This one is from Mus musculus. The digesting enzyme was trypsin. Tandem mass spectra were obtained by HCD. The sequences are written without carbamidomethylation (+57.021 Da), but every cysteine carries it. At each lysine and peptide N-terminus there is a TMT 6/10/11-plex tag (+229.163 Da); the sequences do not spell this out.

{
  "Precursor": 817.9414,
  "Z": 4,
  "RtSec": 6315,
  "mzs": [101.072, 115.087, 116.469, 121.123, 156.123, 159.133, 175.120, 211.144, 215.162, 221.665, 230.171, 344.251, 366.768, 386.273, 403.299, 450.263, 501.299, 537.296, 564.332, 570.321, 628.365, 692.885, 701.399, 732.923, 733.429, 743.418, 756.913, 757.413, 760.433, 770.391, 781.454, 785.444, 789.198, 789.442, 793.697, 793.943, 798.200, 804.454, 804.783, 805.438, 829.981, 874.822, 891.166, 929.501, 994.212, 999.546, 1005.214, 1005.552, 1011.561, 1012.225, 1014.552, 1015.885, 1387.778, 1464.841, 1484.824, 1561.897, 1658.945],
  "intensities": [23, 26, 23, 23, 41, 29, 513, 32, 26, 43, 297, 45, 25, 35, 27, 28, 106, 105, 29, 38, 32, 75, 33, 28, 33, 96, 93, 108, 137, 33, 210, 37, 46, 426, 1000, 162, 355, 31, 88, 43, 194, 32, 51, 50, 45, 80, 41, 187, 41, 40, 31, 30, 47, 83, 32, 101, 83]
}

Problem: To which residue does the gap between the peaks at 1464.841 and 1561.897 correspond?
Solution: Observed 97.056, residue mass 97.053, matched to proline (P).

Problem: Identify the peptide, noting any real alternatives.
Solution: RDS(+79.97)AEKQEQPPPSYKPLFLDR
Conf.: 0.99
Other candidates: none close

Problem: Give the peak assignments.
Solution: y1 = 175.12, whole tag = 230.17, y11++ = 781.45, y12++ = 829.98, y6 = 760.43, b9-H3PO4++ 13C = 757.41, b2 = 501.30, y11 = 1561.90, y6-NH3 = 743.42, b9-H3PO4++ = 756.91, y12 = 1658.95, y10 = 1464.84, b8-H3PO4++ = 692.89, b10-H3PO4++ = 805.44, b3-H3PO4 = 570.32, b1 = 386.27, y10++ 13C = 733.43, b5-H3PO4 = 770.39, b7-H3PO4++ = 628.37, b6-H3PO4++ = 564.33, y10++ = 732.92, Imm-Q = 101.07

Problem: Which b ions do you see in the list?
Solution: b1 and b2.

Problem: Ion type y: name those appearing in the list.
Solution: y1, y6, y10, y11 and y12.

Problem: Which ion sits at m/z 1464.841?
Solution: That's y10 at m/z 1464.841, in other words the last 10 residues (PSYKPLFLDR), charge 1+.

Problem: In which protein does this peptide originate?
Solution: Proline-rich protein 7 (Prr7, Q3V0I2), residues 183 to 203.